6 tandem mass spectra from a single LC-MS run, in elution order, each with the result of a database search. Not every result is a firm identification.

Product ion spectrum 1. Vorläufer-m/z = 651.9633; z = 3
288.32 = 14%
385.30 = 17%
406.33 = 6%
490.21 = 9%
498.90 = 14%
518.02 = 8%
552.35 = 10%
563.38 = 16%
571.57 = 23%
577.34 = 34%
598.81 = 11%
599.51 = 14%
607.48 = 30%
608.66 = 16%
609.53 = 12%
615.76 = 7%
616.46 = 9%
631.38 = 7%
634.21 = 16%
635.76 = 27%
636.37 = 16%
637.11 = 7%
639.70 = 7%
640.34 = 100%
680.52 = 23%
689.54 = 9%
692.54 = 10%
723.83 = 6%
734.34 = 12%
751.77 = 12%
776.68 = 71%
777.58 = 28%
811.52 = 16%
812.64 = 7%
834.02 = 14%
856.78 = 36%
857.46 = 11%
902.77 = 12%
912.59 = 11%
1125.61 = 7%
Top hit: EIC[Carbamidomethyl]PAGH[Carbamidomethyl]GYTYASSDIR
Estimated confidence: fair
Assigned peaks: 288.32 [y2] | 577.34 [y5] | 811.52 [y7] | 406.33 [y7++] | 912.59 [y8] | 692.54 [y12++] | 518.02 [y14+++] | 856.78 [y15++] | 689.54 [b12++] | 834.02 [b15++] | 631.38 [y6-NH3] | 1125.61 [b10-H2O] | 563.38 [b10-H2O++] | 680.52 [b12-H2O++] | 723.83 [b13-H2O++] | 385.30 [b3-H2O or y3-H2O] | 776.68 [y14++ or b14++] | 812.64 [y7 iso1]

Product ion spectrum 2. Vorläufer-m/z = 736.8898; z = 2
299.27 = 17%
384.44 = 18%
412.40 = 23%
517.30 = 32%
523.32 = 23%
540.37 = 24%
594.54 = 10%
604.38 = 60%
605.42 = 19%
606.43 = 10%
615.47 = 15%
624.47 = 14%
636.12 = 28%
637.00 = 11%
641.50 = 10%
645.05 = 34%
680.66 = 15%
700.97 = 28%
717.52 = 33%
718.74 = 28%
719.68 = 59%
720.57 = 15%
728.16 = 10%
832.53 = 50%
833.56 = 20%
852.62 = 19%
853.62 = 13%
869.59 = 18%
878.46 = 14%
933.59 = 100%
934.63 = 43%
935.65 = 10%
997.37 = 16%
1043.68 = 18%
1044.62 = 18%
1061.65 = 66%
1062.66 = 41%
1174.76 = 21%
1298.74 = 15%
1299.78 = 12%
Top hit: IANLQTDLSD[Carbamidomethyl]GLR
Estimated confidence: fair
Assigned peaks: 517.30 [y4] | 604.38 [y5] | 717.52 [y6] | 832.53 [y7] | 933.59 [y8] | 1061.65 [y9] | 1174.76 [y10] | 645.05 [y11++] | 680.66 [y12++] | 299.27 [b3] | 412.40 [b4] | 540.37 [b5] | 641.50 [b6] | 869.59 [b8] | 1298.74 [b12] | 1043.68 [y9-H2O] | 636.12 [y11-H2O++] | 523.32 [b5-NH3] | 624.47 [b6-NH3] | 852.62 [b8-NH3] | 384.44 [a4] | 728.16 [precursor-H2O++] | 605.42 [y5 iso1] | 833.56 [y7 iso1] | 853.62 [b8-NH3 iso1] | 934.63 [y8 iso1] | 1062.66 [y9 iso1] | 1299.78 [b12 iso1]

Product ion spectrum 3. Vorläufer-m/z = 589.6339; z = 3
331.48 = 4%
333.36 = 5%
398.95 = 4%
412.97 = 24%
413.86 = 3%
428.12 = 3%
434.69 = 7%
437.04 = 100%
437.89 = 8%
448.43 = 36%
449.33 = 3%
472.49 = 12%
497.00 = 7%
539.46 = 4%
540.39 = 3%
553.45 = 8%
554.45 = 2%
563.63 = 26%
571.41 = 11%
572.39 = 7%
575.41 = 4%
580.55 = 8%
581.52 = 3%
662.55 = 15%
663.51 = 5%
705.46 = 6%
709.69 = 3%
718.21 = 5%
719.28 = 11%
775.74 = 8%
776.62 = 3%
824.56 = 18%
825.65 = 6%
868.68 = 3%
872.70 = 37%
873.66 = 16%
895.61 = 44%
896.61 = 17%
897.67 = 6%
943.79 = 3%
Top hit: [Carbamidomethyl]-C[Carbamidomethyl]LIHDGAAPISLEWK
Estimated confidence: speculative
Close rivals: C[Carbamidomethyl]LIH[Carbamidomethyl]DGAAPISLEWK [speculative]; C[Carbamidomethyl]LIHD[Carbamidomethyl]GAAPISLEWK [speculative]
Assigned peaks for the first candidate: 333.36 [y2] | 575.41 [y4] | 662.55 [y5] | 872.70 [y7] | 437.04 [y7++] | 943.79 [y8] | 472.49 [y8++] | 719.28 [y13++] | 824.56 [b7] | 412.97 [b7++] | 895.61 [b8] | 448.43 [b8++] | 497.00 [b9++] | 718.21 [b13++] | 663.51 [y5 iso1] | 825.65 [b7 iso1] | 873.66 [y7 iso1] | 896.61 [b8 iso1]

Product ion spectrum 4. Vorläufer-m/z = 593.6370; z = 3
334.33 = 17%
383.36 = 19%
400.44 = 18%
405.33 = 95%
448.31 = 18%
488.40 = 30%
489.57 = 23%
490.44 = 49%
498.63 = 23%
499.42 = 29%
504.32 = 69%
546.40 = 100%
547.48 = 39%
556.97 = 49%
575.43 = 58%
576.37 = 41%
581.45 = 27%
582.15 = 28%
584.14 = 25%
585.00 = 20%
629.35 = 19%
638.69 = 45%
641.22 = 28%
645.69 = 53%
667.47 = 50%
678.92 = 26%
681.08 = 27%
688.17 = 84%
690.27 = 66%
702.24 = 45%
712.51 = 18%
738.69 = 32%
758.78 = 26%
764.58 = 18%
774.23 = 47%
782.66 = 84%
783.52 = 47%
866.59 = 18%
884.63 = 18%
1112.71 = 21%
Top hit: ITWPN[Deamidated]GLTLDYVTER
Estimated confidence: good
Mass error: +0.3 ppm | Share of listed intensity explained: 51%
Assigned peaks: 405.33 [y3] | 504.32 [y4] | 667.47 [y5] | 334.33 [y5++] | 448.31 [y7++] | 584.14 [y10++] | 690.27 [y12++] | 884.63 [b8] | 1112.71 [b10] | 556.97 [b10++] | 638.69 [b11++] | 688.17 [b12++] | 738.69 [b13++] | 681.08 [y12-H2O++] | 866.59 [b8-H2O] | 629.35 [b11-H2O++] | 678.92 [b12-H2O++] | 383.36 [b7-H2O++ or b3-H2O] | 782.66 [y6 or y13++]

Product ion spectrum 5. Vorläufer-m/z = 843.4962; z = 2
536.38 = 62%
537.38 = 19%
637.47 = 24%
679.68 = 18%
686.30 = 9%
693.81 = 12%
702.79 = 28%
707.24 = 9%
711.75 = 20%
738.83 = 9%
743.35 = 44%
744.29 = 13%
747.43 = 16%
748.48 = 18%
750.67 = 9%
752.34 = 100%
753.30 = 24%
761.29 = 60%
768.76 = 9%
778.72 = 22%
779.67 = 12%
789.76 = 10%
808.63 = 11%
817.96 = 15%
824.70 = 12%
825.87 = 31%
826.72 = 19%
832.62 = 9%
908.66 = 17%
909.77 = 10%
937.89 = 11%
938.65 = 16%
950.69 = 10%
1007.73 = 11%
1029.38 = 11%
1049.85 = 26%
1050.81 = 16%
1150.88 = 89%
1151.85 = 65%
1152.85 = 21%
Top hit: KPLQLVVGTLTPSSVF
Estimated confidence: good
Mass error: +0.9 ppm | Share of listed intensity explained: 51%
Assigned peaks: 536.38 [y5] | 637.47 [y6] | 908.66 [y9] | 1007.73 [y10] | 679.68 [b6] | 778.72 [b7] | 1049.85 [b10] | 1150.88 [b11] | 711.75 [b14++] | 761.29 [b15++] | 750.67 [a7 or y7] | 537.38 [y5 iso1] | 779.67 [b7 iso1] | 909.77 [y9 iso1] | 1050.81 [b10 iso1] | 1151.85 [b11 iso1]

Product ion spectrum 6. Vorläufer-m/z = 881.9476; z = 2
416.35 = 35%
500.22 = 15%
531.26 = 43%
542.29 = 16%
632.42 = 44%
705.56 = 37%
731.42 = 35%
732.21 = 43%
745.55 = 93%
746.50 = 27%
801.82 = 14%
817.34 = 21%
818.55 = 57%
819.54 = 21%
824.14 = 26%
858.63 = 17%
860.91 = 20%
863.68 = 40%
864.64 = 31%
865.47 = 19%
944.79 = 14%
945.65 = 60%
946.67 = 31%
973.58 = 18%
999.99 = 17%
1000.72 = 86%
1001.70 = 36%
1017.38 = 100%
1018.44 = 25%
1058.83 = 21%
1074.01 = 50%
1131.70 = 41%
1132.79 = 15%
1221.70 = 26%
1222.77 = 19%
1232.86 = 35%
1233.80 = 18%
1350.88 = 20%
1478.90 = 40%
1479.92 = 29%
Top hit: [Carbamidomethyl]-NIQEYLSILTDPDGK
Estimated confidence: tentative
Close rivals: NIQE[Carbamidomethyl]YLSILTDPDGK [speculative]
Assigned peaks for the first candidate: 416.35 [y4] | 531.26 [y5] | 632.42 [y6] | 745.55 [y7] | 858.63 [y8] | 945.65 [y9] | 1058.83 [y10] | 1221.70 [y11] | 1350.88 [y12] | 1478.90 [y13] | 542.29 [b4] | 705.56 [b5] | 818.55 [b6] | 1131.70 [b9] | 1232.86 [b10] | 746.50 [y7 iso1] | 819.54 [b6 iso1] | 946.67 [y9 iso1] | 1132.79 [b9 iso1] | 1222.77 [y11 iso1] | 1233.80 [b10 iso1] | 1479.92 [y13 iso1]

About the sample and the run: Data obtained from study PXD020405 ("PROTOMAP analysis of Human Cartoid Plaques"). Source species: Homo sapiens. Sample details: material: carotid atherosclerotic plaque tissue; clinical group: carotid atherosclerosis; method: SDS-PAGE in-gel tryptic digest, label-free LC-MS/MS; fraction: gel band 1. The digest was prepared with trypsin. Ion dissociation was performed by CID. Low-resolution MS/MS; allow 0.5 m/z on fragment masses.